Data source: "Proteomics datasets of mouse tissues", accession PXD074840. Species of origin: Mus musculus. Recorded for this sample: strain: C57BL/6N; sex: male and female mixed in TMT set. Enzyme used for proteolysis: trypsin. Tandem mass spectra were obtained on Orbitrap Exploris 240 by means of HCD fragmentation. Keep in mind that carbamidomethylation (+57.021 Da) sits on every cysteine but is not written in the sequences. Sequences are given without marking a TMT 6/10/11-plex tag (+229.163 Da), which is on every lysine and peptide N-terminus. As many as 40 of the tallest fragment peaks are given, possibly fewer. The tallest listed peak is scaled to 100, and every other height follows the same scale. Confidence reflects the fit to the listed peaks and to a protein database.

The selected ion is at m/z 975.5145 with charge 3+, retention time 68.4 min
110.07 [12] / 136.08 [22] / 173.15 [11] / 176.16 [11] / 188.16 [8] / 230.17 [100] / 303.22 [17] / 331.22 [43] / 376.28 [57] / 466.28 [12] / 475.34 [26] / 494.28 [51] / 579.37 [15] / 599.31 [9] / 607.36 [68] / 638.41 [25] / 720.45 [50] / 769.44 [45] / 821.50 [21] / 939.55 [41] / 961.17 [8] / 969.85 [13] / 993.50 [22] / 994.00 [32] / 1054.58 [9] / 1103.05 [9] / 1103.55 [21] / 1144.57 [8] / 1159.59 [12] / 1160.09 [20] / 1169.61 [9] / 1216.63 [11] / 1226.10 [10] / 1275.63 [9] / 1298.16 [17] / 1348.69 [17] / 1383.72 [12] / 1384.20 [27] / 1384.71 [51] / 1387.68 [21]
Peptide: TYIITCQYDVLRDDGLMYVK
ID confidence: 0.99
Runners-up: n/a
Modifications: only the fixed ones
Error: -0.4 ppm
Matched intensity: 73%
Cleavages seen: 12 of 19
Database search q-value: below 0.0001
Taxon: Mus musculus
Residues the ladder does not order: C6-D9, V10-R12, G15-M17
Annotated peaks: [(136.08, "imm. Y"), (230.17, "whole tag"), (303.22, "a(1)"), (331.22, "b(1)"), (376.28, "y(1)"), (466.28, "a(2)"), (475.34, "y(2)"), (494.28, "b(2)"), (579.37, "a(3)"), (607.36, "b(3)"), (638.41, "y(3)"), (720.45, "b(4)"), (821.50, "b(5)"), (939.55, "y(6)"), (969.85, "precursor-NH3+++"), (993.50, "b(14)++"), (994.00, "b(14)++ 13C"), (1054.58, "y(7)"), (1103.05, "y(16)++"), (1103.55, "y(16)++ 13C"), (1159.59, "y(17)++"), (1160.09, "y(17)++ 13C"), (1169.61, "y(8)"), (1387.68, "b(9)")]